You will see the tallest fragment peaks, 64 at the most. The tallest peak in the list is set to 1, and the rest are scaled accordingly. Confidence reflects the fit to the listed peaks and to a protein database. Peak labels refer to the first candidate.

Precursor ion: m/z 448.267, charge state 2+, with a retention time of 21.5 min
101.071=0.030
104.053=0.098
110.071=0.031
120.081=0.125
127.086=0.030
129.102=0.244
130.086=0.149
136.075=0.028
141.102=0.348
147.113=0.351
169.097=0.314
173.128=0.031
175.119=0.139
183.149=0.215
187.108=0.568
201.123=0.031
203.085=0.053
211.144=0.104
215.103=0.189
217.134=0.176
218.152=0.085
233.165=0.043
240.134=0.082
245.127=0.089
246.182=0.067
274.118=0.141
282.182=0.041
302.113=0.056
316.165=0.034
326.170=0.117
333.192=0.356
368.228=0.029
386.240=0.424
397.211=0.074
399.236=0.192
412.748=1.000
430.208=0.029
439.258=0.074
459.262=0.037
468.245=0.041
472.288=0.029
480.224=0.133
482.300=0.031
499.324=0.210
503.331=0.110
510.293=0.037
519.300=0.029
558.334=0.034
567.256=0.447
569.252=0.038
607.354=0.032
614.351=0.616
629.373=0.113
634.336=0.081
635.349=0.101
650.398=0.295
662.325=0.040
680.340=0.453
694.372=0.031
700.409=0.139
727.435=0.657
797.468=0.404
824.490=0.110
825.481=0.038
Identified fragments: y1 (147.113) | y2 (218.152) | y4 (386.240) | y5 (499.324) | y6 (614.351) | y7 (727.435) | y8 (824.490) | y8++ (412.748) | b2 (169.097) | b3 (282.182) | b4 (397.211) | b5 (510.293) | y1-H2O (129.102) | y1-NH3 (130.086) | y2-NH3 (201.123) | y4-H2O (368.228) | y5-NH3 (482.300) | a2 (141.102) | p-H2O++ (439.258) | int(PL-CO) (183.149) | int(PL) (211.144) | int(PAA) (240.134) | int(PLD) (326.170)
Best candidate: APLDLPAAK
Est. probability: 99%
PTMs: none; Chemical formula: C41H70N10O12; Monoisotopic mass: 894.5175 Da; Intensity explained: 51%; Backbone bonds with an ion: 7 of 8; From protein: Glycine dehydrogenase (decarboxylating) (gcvP, B2UNH4); Residues: 47-55; Taxon: Akkermansia muciniphila; Measured neutral mass: 894.519 Da; Order not shown by the fragments: P6-A7

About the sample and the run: Sample origin: Akkermansia muciniphila ATCC BAA-835. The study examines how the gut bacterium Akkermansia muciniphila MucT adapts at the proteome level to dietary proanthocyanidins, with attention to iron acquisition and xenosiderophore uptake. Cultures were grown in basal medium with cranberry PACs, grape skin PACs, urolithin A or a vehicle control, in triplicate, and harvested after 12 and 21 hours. Conditions of this sample: strain: MucT (ATCC BAA-835); material: cells; medium: basal medium; treatment: vehicle control; time: 21 h. Digested with trypsin. Instrument and fragmentation method: Orbitrap Exploris 480, HCD.